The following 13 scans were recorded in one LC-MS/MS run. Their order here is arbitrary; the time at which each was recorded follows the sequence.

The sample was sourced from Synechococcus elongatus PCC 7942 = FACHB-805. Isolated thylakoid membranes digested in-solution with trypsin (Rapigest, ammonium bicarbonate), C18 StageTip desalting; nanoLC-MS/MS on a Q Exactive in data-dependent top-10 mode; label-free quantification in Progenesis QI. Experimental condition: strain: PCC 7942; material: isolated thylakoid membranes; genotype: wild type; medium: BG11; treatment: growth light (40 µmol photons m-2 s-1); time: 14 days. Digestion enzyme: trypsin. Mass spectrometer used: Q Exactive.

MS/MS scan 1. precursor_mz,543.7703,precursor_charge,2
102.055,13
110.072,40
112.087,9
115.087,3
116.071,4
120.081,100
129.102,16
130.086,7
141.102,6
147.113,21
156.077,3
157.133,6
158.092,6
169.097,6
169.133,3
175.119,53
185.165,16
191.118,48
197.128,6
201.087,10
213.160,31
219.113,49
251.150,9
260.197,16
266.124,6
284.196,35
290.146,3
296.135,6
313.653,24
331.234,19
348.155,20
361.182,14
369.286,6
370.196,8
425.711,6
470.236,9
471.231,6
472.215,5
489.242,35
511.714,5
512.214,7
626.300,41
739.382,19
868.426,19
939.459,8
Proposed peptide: FAELHQADR
Confidence: 99%
Peak identities: {"102.055": "imm E", "110.072": "imm H", "112.087": "imm R-17", "120.081": "imm F", "158.092": "y1-17", "175.119": "y1", "191.118": "a2", "201.087": "AE internal", "219.113": "b2", "251.150": "LH internal", "266.124": "HQ internal", "290.146": "y2", "313.653": "y5(2+)", "348.155": "b3", "361.182": "y3", "370.196": "y6(2+)", "425.711": "y7-18(2+)", "470.236": "y8(2+)", "471.231": "y4-18", "472.215": "y4-17", "489.242": "y4", "626.300": "y5", "739.382": "y6", "868.426": "y7", "939.459": "y8"}
Retention time: 25.9 min

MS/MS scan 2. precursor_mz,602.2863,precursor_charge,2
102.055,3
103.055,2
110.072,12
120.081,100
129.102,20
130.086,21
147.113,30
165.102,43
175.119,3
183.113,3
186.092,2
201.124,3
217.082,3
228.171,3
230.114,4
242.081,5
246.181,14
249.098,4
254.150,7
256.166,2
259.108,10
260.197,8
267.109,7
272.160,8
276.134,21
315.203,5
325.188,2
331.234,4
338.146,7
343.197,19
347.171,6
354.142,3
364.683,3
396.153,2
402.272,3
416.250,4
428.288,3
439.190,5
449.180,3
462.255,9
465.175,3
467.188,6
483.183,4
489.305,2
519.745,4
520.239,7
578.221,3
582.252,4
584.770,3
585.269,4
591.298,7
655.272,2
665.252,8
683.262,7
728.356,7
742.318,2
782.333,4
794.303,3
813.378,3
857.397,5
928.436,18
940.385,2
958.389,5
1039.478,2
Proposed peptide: FQAEHESEVK
Confidence: 99%
Peak identities: {"102.055": "imm E", "110.072": "imm H", "120.081": "imm F", "129.102": "y1-18", "130.086": "y1-17", "147.113": "y1", "217.082": "ES internal", "228.171": "y2-18", "246.181": "y2", "249.098": "EH-18 internal", "259.108": "b2-17", "267.109": "EH internal", "276.134": "b2", "338.146": "AEH internal", "347.171": "b3", "354.142": "HES internal", "364.683": "y6(2+)", "396.153": "EHE internal", "462.255": "y4", "467.188": "AEHE internal", "483.183": "EHES internal", "519.745": "y9-18(2+)", "520.239": "y9-17(2+)", "591.298": "y5", "728.356": "y6", "742.318": "b6", "857.397": "y7", "928.436": "y8", "940.385": "b8-18", "958.389": "b8"}
Retention time: 21.8 min

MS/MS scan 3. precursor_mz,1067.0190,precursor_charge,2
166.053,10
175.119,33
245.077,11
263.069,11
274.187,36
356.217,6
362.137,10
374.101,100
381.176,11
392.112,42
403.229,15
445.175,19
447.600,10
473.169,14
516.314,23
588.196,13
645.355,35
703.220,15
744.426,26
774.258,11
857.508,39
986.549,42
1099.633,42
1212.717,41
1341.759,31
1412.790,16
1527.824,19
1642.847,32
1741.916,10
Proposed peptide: EDM(ox)VDDAELLELVELEVR
Confidence: 99%
Peak identities: {"175.119": "y1", "245.077": "b2", "263.069": "DM(ox) internal", "274.187": "y2", "356.217": "ELL internal", "362.137": "DM(ox)V internal", "374.101": "b3-18", "392.112": "b3", "403.229": "y3", "473.169": "b4-18", "516.314": "y4", "588.196": "b5-18", "645.355": "y5", "703.220": "b6-18", "744.426": "y6", "774.258": "b7-18", "857.508": "y7", "986.549": "y8", "1099.633": "y9", "1212.717": "y10", "1341.759": "y11", "1412.790": "y12", "1527.824": "y13", "1642.847": "y14", "1741.916": "y15"}
Retention time: 82.2 min

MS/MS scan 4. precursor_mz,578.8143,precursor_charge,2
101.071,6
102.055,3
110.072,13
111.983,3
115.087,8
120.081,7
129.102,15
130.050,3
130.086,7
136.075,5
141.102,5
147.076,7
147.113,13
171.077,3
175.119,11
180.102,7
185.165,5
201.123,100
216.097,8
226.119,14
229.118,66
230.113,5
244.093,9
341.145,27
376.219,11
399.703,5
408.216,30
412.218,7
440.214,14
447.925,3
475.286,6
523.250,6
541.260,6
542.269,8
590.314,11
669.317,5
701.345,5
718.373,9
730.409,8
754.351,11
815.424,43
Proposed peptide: DLLPQDVTQK
Confidence: 99%
Peak identities: {"101.071": "imm Q", "129.102": "y1-18", "130.086": "y1-17", "147.113": "y1", "201.123": "a2", "216.097": "QD-28 internal", "226.119": "PQ internal", "229.118": "b2", "230.113": "TQ internal", "244.093": "QD internal", "341.145": "PQD internal", "376.219": "y3", "399.703": "y7-17(2+)", "408.216": "y7(2+)", "440.214": "PQDV internal", "475.286": "y4", "541.260": "PQDVT internal", "590.314": "y5", "669.317": "PQDVTQ internal", "701.345": "y6-17", "718.373": "y6", "815.424": "y7"}
Retention time: 43.0 min

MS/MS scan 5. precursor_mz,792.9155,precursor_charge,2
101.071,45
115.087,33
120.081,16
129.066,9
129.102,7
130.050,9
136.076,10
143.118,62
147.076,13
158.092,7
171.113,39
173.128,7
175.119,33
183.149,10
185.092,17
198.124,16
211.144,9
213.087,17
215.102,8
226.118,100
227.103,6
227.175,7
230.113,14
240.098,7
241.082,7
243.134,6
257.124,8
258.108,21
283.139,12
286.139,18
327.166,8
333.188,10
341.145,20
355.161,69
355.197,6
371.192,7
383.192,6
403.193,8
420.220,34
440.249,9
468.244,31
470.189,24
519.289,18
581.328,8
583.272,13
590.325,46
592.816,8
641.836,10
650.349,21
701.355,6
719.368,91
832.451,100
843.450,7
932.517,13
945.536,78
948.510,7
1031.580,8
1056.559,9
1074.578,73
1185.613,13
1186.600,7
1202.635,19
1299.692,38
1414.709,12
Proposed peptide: AVDPQELIEAVSSAR
Confidence: 99%
Peak identities: {"101.071": "imm Q", "143.118": "a2", "158.092": "y1-17", "171.113": "b2", "175.119": "y1", "185.092": "DP-28 internal", "198.124": "PQ-28 internal", "213.087": "DP internal", "215.102": "VD internal", "226.118": "PQ internal", "227.175": "LI internal", "230.113": "QE-28 internal", "240.098": "QE-18 internal", "243.134": "EL internal", "258.108": "QE internal", "286.139": "b3", "333.188": "y3", "341.145": "DPQ internal", "355.161": "PQE internal", "355.197": "a4", "371.192": "QEL internal", "383.192": "b4", "403.193": "y4-17", "420.220": "y4", "468.244": "PQEL internal", "470.189": "DPQE internal", "519.289": "y5", "581.328": "PQELI internal", "590.325": "y6", "592.816": "y11-18(2+)", "641.836": "y12-17(2+)", "650.349": "y12(2+)", "701.355": "y7-18", "719.368": "y7", "832.451": "y8", "945.536": "y9", "1056.559": "y10-18", "1074.578": "y10", "1185.613": "y11-17", "1202.635": "y11", "1299.692": "y12", "1414.709": "y13"}
Retention time: 66.4 min

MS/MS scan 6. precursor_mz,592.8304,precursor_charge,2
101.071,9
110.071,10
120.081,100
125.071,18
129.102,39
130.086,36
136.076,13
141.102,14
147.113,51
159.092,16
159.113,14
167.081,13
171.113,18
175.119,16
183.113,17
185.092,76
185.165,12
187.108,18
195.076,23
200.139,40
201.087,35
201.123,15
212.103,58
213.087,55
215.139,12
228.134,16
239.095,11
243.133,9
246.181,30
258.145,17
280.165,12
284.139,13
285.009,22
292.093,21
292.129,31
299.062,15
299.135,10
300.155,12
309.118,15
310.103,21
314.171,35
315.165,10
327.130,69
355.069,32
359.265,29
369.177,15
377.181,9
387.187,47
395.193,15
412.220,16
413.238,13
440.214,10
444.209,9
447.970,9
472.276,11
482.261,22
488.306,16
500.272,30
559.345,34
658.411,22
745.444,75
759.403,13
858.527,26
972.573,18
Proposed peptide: DPNISVAELVK
Confidence: 99%
Peak identities: {"129.102": "y1-18", "130.086": "y1-17", "147.113": "y1", "185.092": "a2", "195.076": "b2-18", "213.087": "b2", "246.181": "y2", "258.145": "SVA internal", "299.135": "a3", "300.155": "VAE internal", "309.118": "b3-18", "310.103": "b3-17", "314.171": "AEL internal", "315.165": "NIS internal", "327.130": "b3", "359.265": "y3", "387.187": "SVAE internal", "412.220": "a4", "413.238": "VAEL internal", "440.214": "b4", "488.306": "y4", "559.345": "y5", "658.411": "y6", "745.444": "y7", "858.527": "y8", "972.573": "y9"}
Retention time: 54.0 min

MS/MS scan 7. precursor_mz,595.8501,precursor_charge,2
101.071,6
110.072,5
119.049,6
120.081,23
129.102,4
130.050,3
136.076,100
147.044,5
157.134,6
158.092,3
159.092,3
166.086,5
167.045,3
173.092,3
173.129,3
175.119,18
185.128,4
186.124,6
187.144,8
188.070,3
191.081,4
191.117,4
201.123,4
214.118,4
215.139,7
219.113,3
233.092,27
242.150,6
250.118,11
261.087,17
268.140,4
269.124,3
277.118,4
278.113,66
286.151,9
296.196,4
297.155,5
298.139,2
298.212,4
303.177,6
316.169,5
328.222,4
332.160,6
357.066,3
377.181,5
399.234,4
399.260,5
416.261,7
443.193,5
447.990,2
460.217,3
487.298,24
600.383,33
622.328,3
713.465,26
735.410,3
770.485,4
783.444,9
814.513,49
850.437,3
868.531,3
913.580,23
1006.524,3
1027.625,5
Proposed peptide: YNVTLLAIQR
Confidence: 99%
Peak identities: {"101.071": "imm Q", "136.076": "imm Y", "158.092": "y1-17", "173.129": "VT-28 internal", "175.119": "y1", "186.124": "NV-28 internal", "187.144": "TL-28 internal", "201.123": "VT internal", "214.118": "NV internal", "215.139": "TL internal", "250.118": "a2", "261.087": "b2-17", "278.113": "b2", "286.151": "y2-17", "298.212": "LLA internal", "303.177": "y2", "328.222": "TLL internal", "377.181": "b3", "399.234": "y3-17", "399.260": "TLLA internal", "416.261": "y3", "460.217": "b4-18", "487.298": "y4", "600.383": "y5", "713.465": "y6", "814.513": "y7", "913.580": "y8", "1027.625": "y9"}
Likely also present: IAGVDLGLNYR [z=2] - b2 185.128, b3 242.150, y5 622.328, y6 735.410, y7 850.437, y9 1006.524
Retention time: 52.0 min

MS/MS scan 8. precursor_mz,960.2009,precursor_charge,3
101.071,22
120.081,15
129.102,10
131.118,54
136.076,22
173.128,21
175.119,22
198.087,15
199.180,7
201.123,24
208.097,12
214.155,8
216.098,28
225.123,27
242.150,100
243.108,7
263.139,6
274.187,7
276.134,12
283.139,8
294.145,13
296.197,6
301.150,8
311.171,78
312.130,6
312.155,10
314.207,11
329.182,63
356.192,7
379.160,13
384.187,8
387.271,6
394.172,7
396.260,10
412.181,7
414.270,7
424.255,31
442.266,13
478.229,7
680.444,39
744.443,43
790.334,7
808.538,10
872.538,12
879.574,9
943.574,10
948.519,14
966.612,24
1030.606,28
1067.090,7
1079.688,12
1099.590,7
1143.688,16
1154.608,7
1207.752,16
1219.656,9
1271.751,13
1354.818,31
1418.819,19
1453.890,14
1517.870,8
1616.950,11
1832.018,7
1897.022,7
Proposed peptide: LQSILQNSVSQYVFQLSAKPM(ox)LLVR
Confidence: 99%
Peak identities: {"101.071": "imm Q", "120.081": "imm F", "136.076": "imm Y", "173.128": "SI-28 internal", "175.119": "y1", "198.087": "QS-18 internal", "201.123": "SI internal", "214.155": "a2", "216.098": "QS internal", "225.123": "b2-17", "242.150": "b2", "243.108": "QN internal", "263.139": "YV internal", "274.187": "y2", "276.134": "FQ internal", "283.139": "NSV-18 internal", "296.197": "SIL-18 internal", "301.150": "NSV internal", "311.171": "b3-18", "312.155": "b3-17", "314.207": "SIL internal", "329.182": "b3", "356.192": "LQN internal", "379.160": "SQY internal", "387.271": "y3", "414.270": "a4", "424.255": "b4-18", "442.266": "b4", "478.229": "VSQY internal", "680.444": "y6-64", "744.443": "y6", "808.538": "y7-64", "872.538": "y7", "879.574": "y8-64", "943.574": "y8", "948.519": "y16(2+)", "966.612": "y9-64", "1030.606": "y9", "1079.688": "y10-64", "1143.688": "y10", "1207.752": "y11-64", "1271.751": "y11", "1354.818": "y12-64", "1418.819": "y12", "1453.890": "y13-64", "1616.950": "y14-64"}
Retention time: 71.3 min

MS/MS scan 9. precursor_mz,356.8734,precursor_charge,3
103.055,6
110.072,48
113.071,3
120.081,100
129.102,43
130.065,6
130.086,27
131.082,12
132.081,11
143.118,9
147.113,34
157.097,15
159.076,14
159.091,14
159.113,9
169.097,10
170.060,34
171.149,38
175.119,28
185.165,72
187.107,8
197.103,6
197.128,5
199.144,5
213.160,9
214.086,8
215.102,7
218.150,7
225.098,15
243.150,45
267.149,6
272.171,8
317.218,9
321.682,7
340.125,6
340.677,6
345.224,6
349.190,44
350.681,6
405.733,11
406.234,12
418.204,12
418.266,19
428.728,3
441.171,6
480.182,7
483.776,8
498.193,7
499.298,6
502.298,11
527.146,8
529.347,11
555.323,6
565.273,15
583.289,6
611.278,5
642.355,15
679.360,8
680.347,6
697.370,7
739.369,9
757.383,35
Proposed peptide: IVVDSHTGLK
Confidence: 99%
Peak identities: {"110.072": "imm H", "129.102": "y1-18", "130.086": "y1-17", "147.113": "y1", "159.113": "y3(2+)", "185.165": "a2", "213.160": "b2", "317.218": "y3", "321.682": "y6(2+)", "340.125": "DSH internal", "418.266": "y4", "428.728": "y8(2+)", "441.171": "DSHT internal", "555.323": "y5", "642.355": "y6", "739.369": "y7-18", "757.383": "y7"}
Retention time: 27.6 min

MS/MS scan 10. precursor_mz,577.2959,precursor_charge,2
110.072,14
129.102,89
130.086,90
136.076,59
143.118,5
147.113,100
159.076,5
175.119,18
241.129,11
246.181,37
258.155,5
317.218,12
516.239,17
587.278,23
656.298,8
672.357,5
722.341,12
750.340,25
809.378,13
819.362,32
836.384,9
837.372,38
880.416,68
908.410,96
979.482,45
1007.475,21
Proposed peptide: TREEAYSAVK
Confidence: 99%
Peak identities: {"129.102": "y1-18", "130.086": "y1-17", "136.076": "imm Y", "147.113": "y1", "159.076": "SA internal", "241.129": "b2-17", "246.181": "y2", "258.155": "b2", "317.218": "y3", "516.239": "b4", "587.278": "b5", "722.341": "a6", "750.340": "b6", "809.378": "a7", "819.362": "b7-18", "837.372": "b7", "880.416": "a8", "908.410": "b8", "979.482": "a9", "1007.475": "b9"}
Retention time: 21.9 min

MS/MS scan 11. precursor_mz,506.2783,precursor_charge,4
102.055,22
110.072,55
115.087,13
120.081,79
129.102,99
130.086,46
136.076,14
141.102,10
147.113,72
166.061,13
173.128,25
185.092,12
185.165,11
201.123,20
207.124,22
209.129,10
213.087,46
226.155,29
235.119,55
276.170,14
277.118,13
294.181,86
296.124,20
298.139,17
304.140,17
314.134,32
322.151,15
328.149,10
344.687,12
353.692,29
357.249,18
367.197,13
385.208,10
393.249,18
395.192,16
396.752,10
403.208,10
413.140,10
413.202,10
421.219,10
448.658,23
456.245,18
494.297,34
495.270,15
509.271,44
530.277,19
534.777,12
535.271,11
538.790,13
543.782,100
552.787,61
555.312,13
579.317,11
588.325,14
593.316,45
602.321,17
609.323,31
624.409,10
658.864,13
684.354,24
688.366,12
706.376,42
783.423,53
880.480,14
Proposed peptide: KPTEVEVPHSVLPDTVFK
Confidence: 99%
Peak identities: {"102.055": "imm E", "110.072": "imm H", "120.081": "imm F", "129.102": "y1-18", "130.086": "y1-17", "147.113": "y1", "173.128": "TV-28 internal", "185.092": "PD-28 internal", "201.123": "TV internal", "207.124": "PH-28 internal", "209.129": "b2-17", "213.087": "PD internal", "226.155": "b2", "235.119": "PH internal", "276.170": "y2-18", "294.181": "y2", "296.124": "PDT-18 internal", "304.140": "PHS-18 internal", "314.134": "PDT internal", "322.151": "PHS internal", "328.149": "PTE internal", "344.687": "y6-18(2+)", "353.692": "y6(2+)", "393.249": "y3", "413.202": "PDTV internal", "421.219": "VPHS internal", "456.245": "b4", "494.297": "y4", "509.271": "b9(2+)", "543.782": "b10-18(2+)", "552.787": "b10(2+)", "555.312": "b5", "593.316": "b11-18(2+)", "602.321": "b11(2+)", "609.323": "y5", "658.864": "b12(2+)", "684.354": "b6", "688.366": "y6-18", "706.376": "y6", "783.423": "b7", "880.480": "b8"}
Retention time: 48.5 min

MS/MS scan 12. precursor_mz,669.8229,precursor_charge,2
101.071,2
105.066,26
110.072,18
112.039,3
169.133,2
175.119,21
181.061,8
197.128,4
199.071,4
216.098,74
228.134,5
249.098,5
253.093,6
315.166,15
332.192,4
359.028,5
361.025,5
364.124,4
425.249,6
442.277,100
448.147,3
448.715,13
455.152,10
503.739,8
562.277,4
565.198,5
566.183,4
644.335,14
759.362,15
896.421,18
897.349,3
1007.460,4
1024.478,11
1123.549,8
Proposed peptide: SQVQHDSDPVAR
Confidence: 99%
Peak identities: {"101.071": "imm Q", "110.072": "imm H", "169.133": "PV-28 internal", "175.119": "y1", "197.128": "PV internal", "199.071": "b2-17", "216.098": "b2", "228.134": "QV internal", "253.093": "HD internal", "315.166": "b3", "425.249": "y4-17", "442.277": "y4", "448.715": "y8(2+)", "455.152": "HDSD internal", "503.739": "y9-18(2+)", "562.277": "y10(2+)", "644.335": "y6", "759.362": "y7", "896.421": "y8", "1007.460": "y9-17", "1024.478": "y9", "1123.549": "y10"}
Retention time: 20.5 min

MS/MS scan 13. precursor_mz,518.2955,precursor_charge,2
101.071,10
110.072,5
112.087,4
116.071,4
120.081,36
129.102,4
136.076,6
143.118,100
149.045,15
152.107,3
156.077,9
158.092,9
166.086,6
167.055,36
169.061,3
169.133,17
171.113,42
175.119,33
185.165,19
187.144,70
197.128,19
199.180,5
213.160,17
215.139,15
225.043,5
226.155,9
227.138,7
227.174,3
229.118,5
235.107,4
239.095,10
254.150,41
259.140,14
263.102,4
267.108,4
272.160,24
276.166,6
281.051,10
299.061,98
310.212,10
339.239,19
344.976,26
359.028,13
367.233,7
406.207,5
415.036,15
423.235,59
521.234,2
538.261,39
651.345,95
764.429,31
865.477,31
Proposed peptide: GLTILDFTR
Confidence: 99%
Peak identities: {"112.087": "imm R-17", "120.081": "imm F", "143.118": "a2", "158.092": "y1-17", "171.113": "b2", "175.119": "y1", "187.144": "LT-28 internal", "197.128": "LT-18 internal", "199.180": "IL-28 internal", "215.139": "LT internal", "227.174": "IL internal", "229.118": "LD internal", "235.107": "DF-28 internal", "254.150": "b3-18", "259.140": "y2-17", "263.102": "DF internal", "272.160": "b3", "276.166": "y2", "367.233": "b4-18", "406.207": "y3-17", "423.235": "y3", "521.234": "y4-17", "538.261": "y4", "651.345": "y5", "764.429": "y6", "865.477": "y7"}
Retention time: 61.2 min